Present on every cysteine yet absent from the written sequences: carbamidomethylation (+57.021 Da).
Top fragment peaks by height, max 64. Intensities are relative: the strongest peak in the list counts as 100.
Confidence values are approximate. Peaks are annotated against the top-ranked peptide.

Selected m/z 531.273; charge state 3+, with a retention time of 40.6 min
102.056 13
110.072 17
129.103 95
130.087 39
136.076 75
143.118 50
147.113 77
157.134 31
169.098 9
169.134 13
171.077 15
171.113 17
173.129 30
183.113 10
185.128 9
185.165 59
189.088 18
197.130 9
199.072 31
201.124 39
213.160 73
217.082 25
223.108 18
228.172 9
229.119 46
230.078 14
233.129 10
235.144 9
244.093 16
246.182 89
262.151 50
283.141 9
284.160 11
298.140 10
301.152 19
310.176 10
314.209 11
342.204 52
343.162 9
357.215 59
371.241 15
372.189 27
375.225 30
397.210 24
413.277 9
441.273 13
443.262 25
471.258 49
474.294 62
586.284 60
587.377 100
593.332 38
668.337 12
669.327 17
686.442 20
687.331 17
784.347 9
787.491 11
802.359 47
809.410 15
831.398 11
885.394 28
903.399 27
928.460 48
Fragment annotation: 102.056 = E immonium, 129.103 = y1-H2O, 130.087 = y1-NH3, 136.076 = Y immonium, 147.113 = y1, 157.134 = a2, 185.128 = b2, 310.176 = y2, 397.210 = y3, 593.332 = y5, 809.410 = y7
Putative IDs: {"AIDNVGNVSEPVSYK": "fairly high, 90%"}
Formula: C69H110N18O25
Share of listed intensity explained: 22%
Bonds covered: 6 of 14
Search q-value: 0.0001
Precursor neutral mass: 1590.797 Da
Further peaks fit a co-eluting peptide: KGDAVDTDTVLVEVK [z=3] - 246.182 = y2, 301.152 = b3, 372.189 = b4, 375.225 = y3, 471.258 = b5, 474.294 = y4, 586.284 = b6, 587.377 = y5, 686.442 = y6, 687.331 = b7, 787.491 = y7, 802.359 = b8

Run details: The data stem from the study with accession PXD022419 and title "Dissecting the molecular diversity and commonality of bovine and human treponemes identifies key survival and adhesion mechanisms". The sample: material: cell pellet. The enzyme used for digestion was trypsin. Instrument | Q Exactive.